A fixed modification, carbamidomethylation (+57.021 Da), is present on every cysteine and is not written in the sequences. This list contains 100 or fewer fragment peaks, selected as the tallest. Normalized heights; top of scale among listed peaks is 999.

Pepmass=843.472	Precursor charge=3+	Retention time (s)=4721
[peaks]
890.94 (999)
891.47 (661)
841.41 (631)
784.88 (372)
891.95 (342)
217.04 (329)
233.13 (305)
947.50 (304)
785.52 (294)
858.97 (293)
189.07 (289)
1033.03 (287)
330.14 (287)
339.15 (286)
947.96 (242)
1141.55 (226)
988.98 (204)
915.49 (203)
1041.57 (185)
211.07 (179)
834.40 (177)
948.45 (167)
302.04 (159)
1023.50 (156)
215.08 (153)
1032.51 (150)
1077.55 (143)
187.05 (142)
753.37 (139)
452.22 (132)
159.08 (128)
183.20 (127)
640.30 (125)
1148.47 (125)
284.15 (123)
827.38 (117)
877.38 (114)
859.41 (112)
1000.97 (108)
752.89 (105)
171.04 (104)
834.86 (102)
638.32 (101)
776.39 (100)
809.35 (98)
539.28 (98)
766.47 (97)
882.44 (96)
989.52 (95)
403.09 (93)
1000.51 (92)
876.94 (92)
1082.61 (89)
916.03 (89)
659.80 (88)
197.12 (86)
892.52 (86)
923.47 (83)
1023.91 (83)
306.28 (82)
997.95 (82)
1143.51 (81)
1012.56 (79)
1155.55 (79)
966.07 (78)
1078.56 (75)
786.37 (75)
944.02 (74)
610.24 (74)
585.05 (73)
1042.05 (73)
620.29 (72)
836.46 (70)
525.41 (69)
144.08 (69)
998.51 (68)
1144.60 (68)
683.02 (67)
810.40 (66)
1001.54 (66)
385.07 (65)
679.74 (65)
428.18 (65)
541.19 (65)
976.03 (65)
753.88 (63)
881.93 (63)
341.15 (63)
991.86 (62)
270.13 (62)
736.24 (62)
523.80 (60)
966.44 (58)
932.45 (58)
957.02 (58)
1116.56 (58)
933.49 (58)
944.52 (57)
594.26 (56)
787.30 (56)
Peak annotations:
233.13 y2 +TL
211.07 b2 +LP
452.22 b4 +LQ
539.28 b5 +S
638.32 b6 +V
766.47 b7 +K
1141.55 b10 +M(ox)LD
784.88 b14^2+
841.41 b15^2+ +I
890.94 b16^2+ +V
947.50 b17^2+ +L
997.95 b18^2+ +T
1041.57 b19^2+ +S
1148.47 b21^2+ +VD
330.14 y3-18
620.29 b6-18
Leading candidate: LPLQSVKM(ox)LDVRGDIVLTSVDTL
P(correct): 0.99
Competing matches: none found
Mods: oxidation on M8
Molecular formula: C111H194N28O36S
Matched intensity: 30%
Backbone bonds with an ion: 13 of 22
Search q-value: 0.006
Observed mass: 2527.394 Da
Residues whose order the peaks leave open: L1-P2, L3-Q4, M8-D10, V11-D14, V20-D21, T22-L23

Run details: Proteins were digested with trypsin. Precursor fragmentation: HCD. MS2 resolution: low (0.5 m/z tolerance).